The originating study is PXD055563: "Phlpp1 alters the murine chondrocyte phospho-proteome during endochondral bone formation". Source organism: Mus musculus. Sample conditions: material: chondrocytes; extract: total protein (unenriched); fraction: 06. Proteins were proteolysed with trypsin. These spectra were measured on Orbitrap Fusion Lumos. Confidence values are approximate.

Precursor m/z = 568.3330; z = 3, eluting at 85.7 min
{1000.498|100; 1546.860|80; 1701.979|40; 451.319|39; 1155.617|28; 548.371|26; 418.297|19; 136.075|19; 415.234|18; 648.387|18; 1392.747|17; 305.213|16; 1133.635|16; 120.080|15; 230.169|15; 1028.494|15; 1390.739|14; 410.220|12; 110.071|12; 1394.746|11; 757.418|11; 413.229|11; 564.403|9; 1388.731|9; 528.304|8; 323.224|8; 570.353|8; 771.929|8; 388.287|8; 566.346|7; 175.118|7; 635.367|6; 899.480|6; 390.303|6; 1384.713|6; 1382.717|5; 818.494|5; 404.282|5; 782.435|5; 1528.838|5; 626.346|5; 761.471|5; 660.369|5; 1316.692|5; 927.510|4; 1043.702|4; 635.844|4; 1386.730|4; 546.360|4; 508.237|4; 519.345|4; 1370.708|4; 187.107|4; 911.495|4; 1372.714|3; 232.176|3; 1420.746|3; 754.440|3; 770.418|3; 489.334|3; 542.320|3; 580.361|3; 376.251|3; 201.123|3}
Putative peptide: (tmtpro)-LTELGTVDPK(tmtpro) with a sodium ion in place of a proton (+21.982 Da) (unlocalised), 90%
Protein match: Ras GTPase-activating-like protein IQGAP1 (Iqgap1, Q9JKF1); Protein positions: 1466-1475; Observed mass: 1701.977 Da
Annotation: 451.319 = y1, 548.371 = y2, 528.304 = y7++, 418.297 = b1, 519.345 = b2, 648.387 = b3, 761.471 = b4, 818.494 = b5, 1155.617 = b8, 390.303 = a1, 305.213 = cleaved tag